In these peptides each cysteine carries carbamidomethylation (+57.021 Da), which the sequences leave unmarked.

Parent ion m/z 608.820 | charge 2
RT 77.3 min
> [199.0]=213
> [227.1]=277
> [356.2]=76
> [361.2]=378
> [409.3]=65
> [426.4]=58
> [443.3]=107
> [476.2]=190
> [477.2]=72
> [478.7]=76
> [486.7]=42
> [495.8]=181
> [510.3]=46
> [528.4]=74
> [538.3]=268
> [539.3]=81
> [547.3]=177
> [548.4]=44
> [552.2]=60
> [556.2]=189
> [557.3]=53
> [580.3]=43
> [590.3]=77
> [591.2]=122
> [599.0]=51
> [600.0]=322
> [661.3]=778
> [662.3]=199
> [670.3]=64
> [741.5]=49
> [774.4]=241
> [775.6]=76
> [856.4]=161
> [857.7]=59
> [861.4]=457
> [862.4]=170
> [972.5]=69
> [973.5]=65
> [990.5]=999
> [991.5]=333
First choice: ILESINADWR [99%]
Chemical formula: C54H85N15O17
Share of listed intensity explained: 90%
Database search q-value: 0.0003
From protein: Phosphoribosyl 1,2-cyclic phosphate phosphodiesterase (HNR31_002087, A0A7V9Z771)
Order taken from the database: W9-R10
Identified fragments: y8 (990.5), y5 (661.3), y7 (861.4), y2 (361.2), y8 isotope (991.5), precursor-18^2 (600.0), b2 (227.1), b5-18 (538.3), y6 (774.4), a2 (199.0), y5 isotope (662.3), y3 (476.2), b5 (556.2), y8^2 (495.8), y4 (547.3), y7 isotope (862.4), b8 (856.4), b4 (443.3), b5-18 isotope (539.3), b3 (356.2), a5 (528.4), y3 isotope (477.2), y8-18 (972.5), b6 (670.3), y9^2 (552.2), b5 isotope (557.3), b7 (741.5), y4 isotope (548.4), y8-18^2 (486.7)

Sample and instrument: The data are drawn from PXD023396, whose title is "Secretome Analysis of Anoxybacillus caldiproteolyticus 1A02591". The sample analysed here came from Thermaerobacillus caldiproteolyticus. Recorded for this sample: strain: 1A02591; material: culture supernatant (secretome); medium: casein medium (0.3% casein, 0.2% yeast extract, artificial seawater, pH 7.5); time: 12 h growth at 55°C; extract: TCA/acetone precipitated proteins, trypsin digest; genome: JAEILW000000000. The proteins were cleaved with trypsin. Acquisition: CID on LTQ Orbitrap Elite. Fragment m/z values are accurate only to about 0.5.